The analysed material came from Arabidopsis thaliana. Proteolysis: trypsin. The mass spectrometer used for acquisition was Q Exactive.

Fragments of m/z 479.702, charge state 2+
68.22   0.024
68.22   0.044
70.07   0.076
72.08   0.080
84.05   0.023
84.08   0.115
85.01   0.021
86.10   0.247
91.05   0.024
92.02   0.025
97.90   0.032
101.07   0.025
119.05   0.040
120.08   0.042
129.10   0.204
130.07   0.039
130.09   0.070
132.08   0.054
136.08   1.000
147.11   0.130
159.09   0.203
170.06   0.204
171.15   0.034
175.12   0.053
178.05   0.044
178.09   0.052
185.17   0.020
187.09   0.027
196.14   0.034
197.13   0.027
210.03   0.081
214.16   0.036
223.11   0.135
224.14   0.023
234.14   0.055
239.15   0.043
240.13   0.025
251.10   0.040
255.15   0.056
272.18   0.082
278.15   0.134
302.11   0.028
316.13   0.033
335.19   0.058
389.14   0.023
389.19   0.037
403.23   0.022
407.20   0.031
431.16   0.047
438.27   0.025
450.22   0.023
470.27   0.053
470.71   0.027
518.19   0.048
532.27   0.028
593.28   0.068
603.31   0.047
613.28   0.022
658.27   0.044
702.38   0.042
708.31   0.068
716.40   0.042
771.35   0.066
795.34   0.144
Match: YSDWEMK 99%
PTMs: none | Chemical formula: C43H59N9O14S | Monoisotopic mass: 957.3902 Da | Matched intensity: 54% | Precursor neutral mass: 957.389 Da | Order taken from the database: none
Fragment ions:
ion	m/z
y1	147.11
y2	278.15
y3	407.20
y4	593.28
y5	708.31
y6	795.34
b2	251.10
y1-H2O	129.10
y1-NH3	130.09
y3-H2O	389.19
a2	223.11
int(DW)	302.11
int(WE)	316.13
int(SDW)	389.14
int(DWE)	431.16
int(SDWE)	518.19
imm. E-H2O	84.05
imm. K-NH3	84.08
imm. Y	136.08
imm. W	159.09